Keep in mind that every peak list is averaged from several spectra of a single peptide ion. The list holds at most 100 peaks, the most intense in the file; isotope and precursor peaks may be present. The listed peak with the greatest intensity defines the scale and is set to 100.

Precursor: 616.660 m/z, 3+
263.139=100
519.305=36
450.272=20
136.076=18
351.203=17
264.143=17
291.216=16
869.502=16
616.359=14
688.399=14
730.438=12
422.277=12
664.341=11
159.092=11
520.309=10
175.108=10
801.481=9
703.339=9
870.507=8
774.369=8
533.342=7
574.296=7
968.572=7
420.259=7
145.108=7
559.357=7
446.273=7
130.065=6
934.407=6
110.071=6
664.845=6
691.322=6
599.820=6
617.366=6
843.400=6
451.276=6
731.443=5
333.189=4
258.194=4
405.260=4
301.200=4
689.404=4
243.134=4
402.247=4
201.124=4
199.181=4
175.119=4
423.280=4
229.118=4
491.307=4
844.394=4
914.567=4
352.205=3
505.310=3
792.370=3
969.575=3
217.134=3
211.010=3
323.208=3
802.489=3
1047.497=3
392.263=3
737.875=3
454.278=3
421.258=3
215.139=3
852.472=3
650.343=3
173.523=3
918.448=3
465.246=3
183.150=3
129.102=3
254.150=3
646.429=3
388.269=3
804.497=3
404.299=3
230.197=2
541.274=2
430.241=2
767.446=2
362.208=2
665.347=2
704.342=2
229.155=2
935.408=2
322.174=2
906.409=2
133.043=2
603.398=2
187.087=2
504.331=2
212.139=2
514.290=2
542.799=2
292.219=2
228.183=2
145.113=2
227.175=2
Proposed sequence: (+144.10)-GVGTDEAC(+57.02)LIEILASR (secure, 98%)
Mods: an iTRAQ 4-plex tag on the N-terminus and carbamidomethylation on C8; Formula: C75[13C]3H134N21[15N]O27S; Theoretical neutral mass: 1846.9580 Da; Bonds covered: 11 of 15; Residues the ladder does not order: G1-V2, G3-D5, A14-S15
Peak annotations:
- 175.119: y1
- 333.189: y3
- 446.273: y4
- 559.357: y5
- 688.399: y6
- 801.481: y7
- 914.567: y8
- 301.200: b2
- 574.296: b5
- 703.339: b6
- 774.369: b7
- 934.407: b8
- 1047.497: b9
- 906.409: a8
- 133.043: imm C(cam)
- 145.108: cleaved tag
- 689.404: y6 iso1
- 704.342: b6 iso1
- 802.489: y7 iso1
- 935.408: b8 iso1

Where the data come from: Sample organism: Plasmodium falciparum. For these spectra the fragmentation method was HCD.